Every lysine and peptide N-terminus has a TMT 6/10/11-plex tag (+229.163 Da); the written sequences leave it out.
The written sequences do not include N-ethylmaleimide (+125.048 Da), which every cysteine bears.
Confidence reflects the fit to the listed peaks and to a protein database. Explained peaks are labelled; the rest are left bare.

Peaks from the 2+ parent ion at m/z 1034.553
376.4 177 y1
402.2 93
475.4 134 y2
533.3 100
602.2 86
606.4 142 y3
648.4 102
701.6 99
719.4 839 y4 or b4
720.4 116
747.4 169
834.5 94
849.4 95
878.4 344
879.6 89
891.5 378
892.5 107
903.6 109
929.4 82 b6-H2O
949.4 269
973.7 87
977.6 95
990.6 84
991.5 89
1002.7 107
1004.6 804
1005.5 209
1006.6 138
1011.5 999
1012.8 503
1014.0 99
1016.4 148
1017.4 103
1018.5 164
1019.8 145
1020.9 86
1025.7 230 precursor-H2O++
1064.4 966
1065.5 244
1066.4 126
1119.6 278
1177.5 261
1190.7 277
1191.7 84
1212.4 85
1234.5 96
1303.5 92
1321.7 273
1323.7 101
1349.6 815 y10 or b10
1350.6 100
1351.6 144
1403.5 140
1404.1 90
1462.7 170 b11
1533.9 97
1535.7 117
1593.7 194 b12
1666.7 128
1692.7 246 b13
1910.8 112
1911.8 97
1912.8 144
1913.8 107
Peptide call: IFDNNNNNSSIMVK - fairly high
Formula: C83[13C]8H148N22[15N]2O28S
Explained intensity: 23%
Bond coverage: 3 of 13
Source protein: Motor domain of KIF8 (Kif8, O35069)
Residues: 95-108
Organism: Mus musculus

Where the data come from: Sample from Mus musculus. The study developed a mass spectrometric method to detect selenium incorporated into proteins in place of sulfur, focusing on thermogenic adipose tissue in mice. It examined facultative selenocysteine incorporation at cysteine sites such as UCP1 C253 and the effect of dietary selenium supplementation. enzyme=trypsin. Fragmentation: CID; instrument: LTQ Orbitrap Velos. Fragment masses are of low resolution, good to about 0.5 m/z.